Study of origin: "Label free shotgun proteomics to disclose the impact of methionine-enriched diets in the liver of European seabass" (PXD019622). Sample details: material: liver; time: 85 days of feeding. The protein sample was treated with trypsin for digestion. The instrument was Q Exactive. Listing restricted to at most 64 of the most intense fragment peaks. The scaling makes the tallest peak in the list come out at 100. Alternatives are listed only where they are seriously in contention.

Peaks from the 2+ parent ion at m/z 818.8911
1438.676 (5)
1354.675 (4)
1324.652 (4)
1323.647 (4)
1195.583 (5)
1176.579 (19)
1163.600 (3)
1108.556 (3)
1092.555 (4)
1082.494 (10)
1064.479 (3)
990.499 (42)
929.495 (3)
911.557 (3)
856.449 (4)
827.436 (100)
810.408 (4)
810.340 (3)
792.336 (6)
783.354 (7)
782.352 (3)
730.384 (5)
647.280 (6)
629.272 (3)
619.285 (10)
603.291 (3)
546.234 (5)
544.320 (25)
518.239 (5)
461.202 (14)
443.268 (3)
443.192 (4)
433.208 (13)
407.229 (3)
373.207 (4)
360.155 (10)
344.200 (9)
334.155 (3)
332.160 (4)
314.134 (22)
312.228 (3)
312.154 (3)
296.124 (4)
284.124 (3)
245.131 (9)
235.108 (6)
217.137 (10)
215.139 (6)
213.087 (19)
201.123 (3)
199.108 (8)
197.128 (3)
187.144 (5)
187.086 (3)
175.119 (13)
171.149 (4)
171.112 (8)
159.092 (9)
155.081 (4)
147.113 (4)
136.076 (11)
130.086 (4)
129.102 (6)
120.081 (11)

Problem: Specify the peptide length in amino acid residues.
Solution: Residues: 13.

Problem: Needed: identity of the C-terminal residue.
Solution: Residue: arginine (R).

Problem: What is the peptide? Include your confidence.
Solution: TPDFWYPADLQQR
Est. probability: 99%

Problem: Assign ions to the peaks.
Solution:
- 175.119: y1
- 544.320: y4
- 730.384: y6
- 827.436: y7
- 990.499: y8
- 1176.579: y9
- 1323.647: y10
- 1438.676: y11
- 199.108: b2
- 314.134: b3
- 461.202: b4
- 647.280: b5
- 810.340: b6
- 810.408: y7-NH3
- 296.124: b3-H2O
- 443.192: b4-H2O
- 629.272: b5-H2O
- 792.336: b6-H2O
- 171.112: a2
- 433.208: a4
- 619.285: a5
- 782.352: a6
- 213.087: PD internal
- 284.124: PAD internal
- 332.160: YPA internal
- 334.155: FW internal
- 360.155: PDF internal
- 518.239: WYPA internal
- 546.234: PDFW internal
- 120.081: immonium F
- 136.076: immonium Y
- 159.092: immonium W
- 1324.652: y10 iso1